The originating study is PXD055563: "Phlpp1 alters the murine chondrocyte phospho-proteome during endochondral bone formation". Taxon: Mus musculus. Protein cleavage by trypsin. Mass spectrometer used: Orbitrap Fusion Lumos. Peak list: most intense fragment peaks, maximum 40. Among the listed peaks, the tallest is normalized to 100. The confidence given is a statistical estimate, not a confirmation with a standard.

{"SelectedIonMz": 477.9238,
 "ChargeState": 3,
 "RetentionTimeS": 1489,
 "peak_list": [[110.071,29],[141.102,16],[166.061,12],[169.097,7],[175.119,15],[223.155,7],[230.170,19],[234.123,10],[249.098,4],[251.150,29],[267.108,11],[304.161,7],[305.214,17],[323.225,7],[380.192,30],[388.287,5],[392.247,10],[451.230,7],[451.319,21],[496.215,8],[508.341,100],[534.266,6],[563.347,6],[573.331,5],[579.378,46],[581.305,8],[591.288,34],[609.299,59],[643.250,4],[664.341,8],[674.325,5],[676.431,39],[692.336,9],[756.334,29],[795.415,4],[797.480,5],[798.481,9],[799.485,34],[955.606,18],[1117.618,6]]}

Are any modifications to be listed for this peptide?
Yes - oxidation on M7 and a TMTpro tag on K11.

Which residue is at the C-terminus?
Lysine (K).

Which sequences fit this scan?
IHEATGM(ox)PAGK(tmtpro), near certain, 99%

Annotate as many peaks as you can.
{"H immonium": 110.071, "int PA-CO": 141.102, "int PA": 169.097, "a2": 223.155, "int HE-H2O": 249.098, "b2": 251.150, "int HE": 267.108, "whole tag": 305.214, "b3": 380.192, "b4": 451.230, "y1": 451.319, "y2": 508.341, "b5-H2O": 534.266, "y3": 579.378, "a6": 581.305, "b6-H2O": 591.288, "b6": 609.299, "y4": 676.431, "b7-CH4SO": 692.336, "b7": 756.334, "y9-CH4SO": 1117.618}

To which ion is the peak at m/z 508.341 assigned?
m/z 508.341 is due to y2, that is, the last 2 residues (GK), charge 1+.

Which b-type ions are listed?
b2, b3, b4, b6 and b7.

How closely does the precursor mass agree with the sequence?
The calculated m/z equals 477.9244; accordingly, the error equals -1.2 ppm.

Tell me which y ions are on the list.
y1, y2, y3 and y4.